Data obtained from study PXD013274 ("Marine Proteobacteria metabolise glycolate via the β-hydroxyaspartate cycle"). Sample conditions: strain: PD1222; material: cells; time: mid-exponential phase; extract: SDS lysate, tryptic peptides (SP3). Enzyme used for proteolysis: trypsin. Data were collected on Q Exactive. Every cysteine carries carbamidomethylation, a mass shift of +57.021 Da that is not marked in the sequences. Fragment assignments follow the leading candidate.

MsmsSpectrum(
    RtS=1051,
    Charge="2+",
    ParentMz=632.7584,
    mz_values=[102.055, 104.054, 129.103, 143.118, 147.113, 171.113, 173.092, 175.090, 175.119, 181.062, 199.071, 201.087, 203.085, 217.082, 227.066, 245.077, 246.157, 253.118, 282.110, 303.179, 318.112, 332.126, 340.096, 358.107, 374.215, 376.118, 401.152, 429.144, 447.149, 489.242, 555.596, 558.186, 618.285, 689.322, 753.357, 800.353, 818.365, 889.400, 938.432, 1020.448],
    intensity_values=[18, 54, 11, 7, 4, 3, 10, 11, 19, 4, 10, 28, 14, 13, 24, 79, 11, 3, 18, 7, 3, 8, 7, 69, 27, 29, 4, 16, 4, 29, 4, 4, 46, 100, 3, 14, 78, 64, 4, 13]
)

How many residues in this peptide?
Number of residues: 11.

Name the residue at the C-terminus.
Arginine, R.

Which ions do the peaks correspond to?
ion	m/z
y1 +R	175.119
y2 +A	246.157
y3 +Q	374.215
y4 +D	489.242
y5 +E	618.285
y6 +A	689.322
y7 +E	818.365
y8 +A	889.400
y9 +M	1020.448
b2 +ED	245.077
b3 +M	376.118
y7-H2O	800.353
b2-H2O	227.066
b3-H2O	358.107
b4-H2O	429.144
b5-H2O	558.186
a1	102.055
a2	217.082
internal AE-CO	173.092
internal MA-CO	175.090
internal AE	201.087
internal MA	203.085
internal DMA	318.112
internal MAE	332.126
immonium M	104.054

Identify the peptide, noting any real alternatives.
EDMAEAEDQAR (prob. 0.99)

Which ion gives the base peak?
For m/z 689.322, the assignment is y6: the last 6 residues (AEDQAR), charge 1+.

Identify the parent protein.
DUF541 domain-containing protein (Pden_1932, A1B3D1), residues 171 to 181.